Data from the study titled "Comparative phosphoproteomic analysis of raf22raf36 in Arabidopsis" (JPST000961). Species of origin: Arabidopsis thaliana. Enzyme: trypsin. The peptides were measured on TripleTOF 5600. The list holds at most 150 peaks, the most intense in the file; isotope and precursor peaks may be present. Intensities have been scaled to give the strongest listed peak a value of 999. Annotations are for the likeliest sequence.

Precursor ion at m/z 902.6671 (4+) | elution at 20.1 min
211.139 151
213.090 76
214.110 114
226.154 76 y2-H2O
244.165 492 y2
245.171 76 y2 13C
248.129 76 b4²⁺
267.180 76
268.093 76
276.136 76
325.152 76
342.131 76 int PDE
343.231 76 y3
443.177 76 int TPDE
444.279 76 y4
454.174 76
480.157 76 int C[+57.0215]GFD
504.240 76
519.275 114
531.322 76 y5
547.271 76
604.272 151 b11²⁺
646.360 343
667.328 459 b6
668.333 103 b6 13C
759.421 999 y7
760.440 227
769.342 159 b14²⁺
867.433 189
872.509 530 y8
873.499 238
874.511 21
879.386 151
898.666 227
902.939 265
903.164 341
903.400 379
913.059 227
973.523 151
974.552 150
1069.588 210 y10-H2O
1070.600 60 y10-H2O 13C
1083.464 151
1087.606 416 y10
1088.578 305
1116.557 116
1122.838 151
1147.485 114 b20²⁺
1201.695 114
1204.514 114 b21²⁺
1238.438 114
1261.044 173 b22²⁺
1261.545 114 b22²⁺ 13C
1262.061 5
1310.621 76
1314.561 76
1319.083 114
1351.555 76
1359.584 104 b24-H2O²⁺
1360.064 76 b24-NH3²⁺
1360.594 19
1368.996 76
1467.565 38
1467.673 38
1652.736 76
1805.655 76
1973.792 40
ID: RHNSATPDEQAQMANYC[+57.0215]GFDNLNTLIDSTVPK (90%)
Formula: C151H235N45O54S2
Bond coverage: 13 of 31
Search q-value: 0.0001
Neutral mass: 3606.639 Da
Residues the ladder does not order: R1-S4, A5-T6, P7-A11, Q12-A14, N15-D20, N23-T24, I26-D27, P31-K32